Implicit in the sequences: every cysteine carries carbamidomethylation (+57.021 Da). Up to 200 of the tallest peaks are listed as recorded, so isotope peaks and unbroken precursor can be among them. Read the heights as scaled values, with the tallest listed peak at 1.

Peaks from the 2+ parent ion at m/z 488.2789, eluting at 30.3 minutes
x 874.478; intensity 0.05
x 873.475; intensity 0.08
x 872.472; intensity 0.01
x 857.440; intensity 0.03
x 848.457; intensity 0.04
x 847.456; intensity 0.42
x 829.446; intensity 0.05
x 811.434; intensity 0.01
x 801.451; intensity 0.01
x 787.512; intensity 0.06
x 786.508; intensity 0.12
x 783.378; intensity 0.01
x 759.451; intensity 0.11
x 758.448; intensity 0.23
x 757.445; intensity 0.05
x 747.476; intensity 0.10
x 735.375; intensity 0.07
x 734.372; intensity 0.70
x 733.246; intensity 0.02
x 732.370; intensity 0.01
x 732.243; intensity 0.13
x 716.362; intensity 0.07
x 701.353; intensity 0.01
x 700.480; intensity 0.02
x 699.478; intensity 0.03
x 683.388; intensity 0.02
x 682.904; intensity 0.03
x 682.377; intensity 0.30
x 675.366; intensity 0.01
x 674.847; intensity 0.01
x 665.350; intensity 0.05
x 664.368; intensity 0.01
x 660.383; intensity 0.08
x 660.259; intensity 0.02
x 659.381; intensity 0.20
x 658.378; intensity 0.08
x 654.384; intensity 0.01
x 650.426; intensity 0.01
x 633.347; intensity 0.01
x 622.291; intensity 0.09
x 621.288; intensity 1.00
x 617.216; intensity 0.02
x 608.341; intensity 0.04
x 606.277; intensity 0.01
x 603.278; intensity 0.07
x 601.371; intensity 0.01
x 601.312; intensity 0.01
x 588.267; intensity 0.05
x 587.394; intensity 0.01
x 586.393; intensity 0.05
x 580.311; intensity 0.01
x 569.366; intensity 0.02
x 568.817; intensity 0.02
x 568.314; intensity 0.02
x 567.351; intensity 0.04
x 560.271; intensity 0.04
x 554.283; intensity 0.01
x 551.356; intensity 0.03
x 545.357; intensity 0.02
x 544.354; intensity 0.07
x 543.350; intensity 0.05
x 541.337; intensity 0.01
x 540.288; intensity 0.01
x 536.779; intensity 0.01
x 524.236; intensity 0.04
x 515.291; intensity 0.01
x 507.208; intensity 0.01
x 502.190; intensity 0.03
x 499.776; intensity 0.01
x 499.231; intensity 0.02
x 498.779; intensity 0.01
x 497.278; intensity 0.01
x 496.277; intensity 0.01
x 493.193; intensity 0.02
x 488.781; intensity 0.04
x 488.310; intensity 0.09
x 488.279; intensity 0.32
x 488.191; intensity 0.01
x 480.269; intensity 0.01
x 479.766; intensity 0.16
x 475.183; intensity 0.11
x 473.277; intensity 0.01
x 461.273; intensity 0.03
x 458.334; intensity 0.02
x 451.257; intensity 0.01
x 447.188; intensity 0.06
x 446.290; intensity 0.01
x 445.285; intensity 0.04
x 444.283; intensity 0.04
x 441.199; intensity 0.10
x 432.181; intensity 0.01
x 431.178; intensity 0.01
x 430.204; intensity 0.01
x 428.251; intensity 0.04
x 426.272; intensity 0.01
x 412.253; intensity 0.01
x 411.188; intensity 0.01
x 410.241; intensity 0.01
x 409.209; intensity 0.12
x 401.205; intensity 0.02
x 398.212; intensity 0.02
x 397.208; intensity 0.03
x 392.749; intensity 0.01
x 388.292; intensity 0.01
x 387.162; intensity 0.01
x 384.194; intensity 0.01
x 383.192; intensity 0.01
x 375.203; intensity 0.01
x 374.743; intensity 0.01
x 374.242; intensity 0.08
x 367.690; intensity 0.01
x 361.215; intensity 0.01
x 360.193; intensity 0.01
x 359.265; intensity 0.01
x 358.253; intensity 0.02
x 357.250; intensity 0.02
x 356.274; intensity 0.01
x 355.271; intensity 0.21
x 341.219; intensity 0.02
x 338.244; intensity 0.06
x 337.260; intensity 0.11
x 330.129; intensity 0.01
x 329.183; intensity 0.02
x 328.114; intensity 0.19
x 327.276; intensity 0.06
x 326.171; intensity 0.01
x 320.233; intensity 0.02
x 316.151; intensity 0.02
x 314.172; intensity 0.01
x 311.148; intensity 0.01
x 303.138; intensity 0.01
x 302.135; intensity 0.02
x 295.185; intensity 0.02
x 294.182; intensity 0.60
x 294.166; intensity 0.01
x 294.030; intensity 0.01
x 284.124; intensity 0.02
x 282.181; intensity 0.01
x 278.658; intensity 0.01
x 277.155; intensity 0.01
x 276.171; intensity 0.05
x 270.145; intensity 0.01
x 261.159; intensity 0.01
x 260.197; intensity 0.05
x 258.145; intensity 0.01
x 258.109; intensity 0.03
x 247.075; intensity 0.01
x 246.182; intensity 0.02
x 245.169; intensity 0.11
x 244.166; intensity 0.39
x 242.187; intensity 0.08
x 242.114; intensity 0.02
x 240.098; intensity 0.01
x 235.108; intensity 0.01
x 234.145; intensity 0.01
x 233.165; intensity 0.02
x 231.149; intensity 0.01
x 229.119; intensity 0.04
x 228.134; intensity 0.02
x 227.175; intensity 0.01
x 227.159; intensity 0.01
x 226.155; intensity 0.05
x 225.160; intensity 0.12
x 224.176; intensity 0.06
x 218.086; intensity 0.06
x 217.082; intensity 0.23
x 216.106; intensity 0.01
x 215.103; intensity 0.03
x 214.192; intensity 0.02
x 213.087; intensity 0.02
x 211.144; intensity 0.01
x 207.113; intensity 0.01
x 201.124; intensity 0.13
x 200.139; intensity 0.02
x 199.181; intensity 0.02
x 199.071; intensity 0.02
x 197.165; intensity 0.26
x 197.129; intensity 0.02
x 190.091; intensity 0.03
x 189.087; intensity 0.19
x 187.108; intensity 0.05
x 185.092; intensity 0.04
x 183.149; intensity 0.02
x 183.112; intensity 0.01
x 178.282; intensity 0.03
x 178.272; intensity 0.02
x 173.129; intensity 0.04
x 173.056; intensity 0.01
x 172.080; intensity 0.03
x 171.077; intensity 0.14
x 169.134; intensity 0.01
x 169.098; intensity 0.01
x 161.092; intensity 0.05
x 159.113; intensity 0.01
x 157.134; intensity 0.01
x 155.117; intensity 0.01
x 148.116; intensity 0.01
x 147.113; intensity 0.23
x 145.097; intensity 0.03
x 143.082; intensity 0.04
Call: KLLPDDFK
ID confidence: 99%
Modifications: none; Elemental formula: C46H74N10O13; Monoisotopic mass: 974.5437 Da; Precursor mass error: -0.4 ppm; Matched intensity: 52%; Protein match: Zinc finger FYVE domain-containing protein 16 (ZFYVE16, Q7Z3T8); Residues: 148-155; Protein's organism: Homo sapiens; Measured neutral mass: 974.543 Da; Order taken from the database: none
Matched peaks: y1 147.11; y1 M+1 148.12; int LP-CO 183.15; int PD-CO 185.09; int LL-CO 199.18; int LP 211.14; int PD 213.09; a2 214.19; b2-H2O 224.18; b2-NH3 225.16; int LL 227.18; b2 242.19; y2-H2O 276.17; y2-NH3 277.16; y2 294.18; y2 M+1 295.19; y5^2 311.15; int LPD 326.17; a3 327.28; int PDD 328.11; b3-H2O 337.26; b3-NH3 338.24; b3 355.27; b3 M+1 356.27; y6^2 367.69; y3 409.21; int LPDD 441.20; int PDDF 475.18; prec-NH3^2 479.77; prec-NH3^2 M+1 480.27; prec^2 488.28; prec^2 M+1 488.78; y4-NH3 507.21; y4 524.24; b5 567.35; y5-H2O 603.28; y5 621.29; y5 M+1 622.29; a6 654.38; b6-H2O 664.37; b6-NH3 665.35; b6 682.38; y6-H2O 716.36; y6 734.37; y6 M+1 735.38; a7 801.45; b7-H2O 811.43; b7 829.45; y7 847.46; y7 M+1 848.46
Likely interfering peptide: TDVDVSLPK (2+), giving b2 217.08; y2 244.17; b3 316.15; y3 357.25; b4 431.18; y4 444.28; y5 543.35; y6 658.38; y7 757.45; y8 872.47

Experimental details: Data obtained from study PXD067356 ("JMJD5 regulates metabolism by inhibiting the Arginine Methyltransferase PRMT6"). Species listed for the study: Homo sapiens and Mus musculus. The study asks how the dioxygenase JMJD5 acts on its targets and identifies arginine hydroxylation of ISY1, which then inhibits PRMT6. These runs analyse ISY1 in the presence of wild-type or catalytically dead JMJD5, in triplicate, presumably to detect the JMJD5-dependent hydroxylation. Experimental condition: genotype: JMJD5 catalytically dead mutant. Digestion protease: trypsin. MS instrument: Orbitrap Fusion Lumos | fragmentation: HCD.